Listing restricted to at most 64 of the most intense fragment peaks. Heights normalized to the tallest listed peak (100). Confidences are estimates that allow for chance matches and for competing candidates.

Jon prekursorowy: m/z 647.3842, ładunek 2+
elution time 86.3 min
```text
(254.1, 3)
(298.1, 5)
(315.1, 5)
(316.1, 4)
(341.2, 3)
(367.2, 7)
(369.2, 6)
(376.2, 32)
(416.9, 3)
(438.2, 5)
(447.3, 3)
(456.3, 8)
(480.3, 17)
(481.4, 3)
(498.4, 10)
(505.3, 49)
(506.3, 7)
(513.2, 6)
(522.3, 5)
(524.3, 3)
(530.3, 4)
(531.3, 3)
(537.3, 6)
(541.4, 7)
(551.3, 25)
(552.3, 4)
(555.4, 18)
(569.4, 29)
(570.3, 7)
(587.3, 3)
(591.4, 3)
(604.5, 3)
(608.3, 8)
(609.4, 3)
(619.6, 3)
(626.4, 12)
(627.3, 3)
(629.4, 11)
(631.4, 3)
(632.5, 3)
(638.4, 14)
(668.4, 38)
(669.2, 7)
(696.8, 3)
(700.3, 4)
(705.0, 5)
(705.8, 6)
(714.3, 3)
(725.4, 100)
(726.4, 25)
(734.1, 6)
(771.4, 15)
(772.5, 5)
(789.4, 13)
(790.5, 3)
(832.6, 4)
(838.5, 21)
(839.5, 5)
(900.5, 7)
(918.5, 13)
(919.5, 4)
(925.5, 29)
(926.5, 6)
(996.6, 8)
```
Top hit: LALASLGYEK(+229.16)
Reliability: high, 99%
Modified residues: a TMT 6/10/11-plex tag on K10
Formula: C57[13C]4H101N12[15N]O17
Cleavages seen: 8 of 9
Protein: Programmed cell death 6-interacting protein (PDCD6IP, Q8WUM4)
Observed mass: 1292.754 Da
Stretches of unproven order: L1-A2
Ions assigned: b3 at 298.1; a4 at 341.2; b4 at 369.2; y1 at 376.2; b5-H2O at 438.2; b5 at 456.3; y2 at 505.3; y2+i at 506.3; a6 at 541.4; b6-H2O at 551.3; b6-H2O+i at 552.3; y8^2 at 555.4; b6 at 569.4; b6+i at 570.3; b7-H2O at 608.3; b7-H2O+i at 609.4; b7 at 626.4; b7+i at 627.3; parent-H2O^2 at 638.4; y3 at 668.4; y3+i at 669.2; y4 at 725.4; y4+i at 726.4; b8-H2O at 771.4; b8-H2O+i at 772.5; b8 at 789.4; b8+i at 790.5; y5 at 838.5; y5+i at 839.5; b9-H2O at 900.5; b9 at 918.5; b9+i at 919.5; y6 at 925.5; y6+i at 926.5; y7 at 996.6

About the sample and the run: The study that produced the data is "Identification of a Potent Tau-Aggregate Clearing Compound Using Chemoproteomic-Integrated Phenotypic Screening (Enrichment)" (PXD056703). Source organism: Homo sapiens. Sample conditions: strain: SH-SY5Y; material: cell lysate; extract: streptavidin enrichment of probe-labelled proteins. Enzymatic digestion was performed using trypsin. Instrument: Orbitrap Fusion Lumos (fragmentation by CID). Fragments were measured at unit resolution, so match them within 0.5 m/z.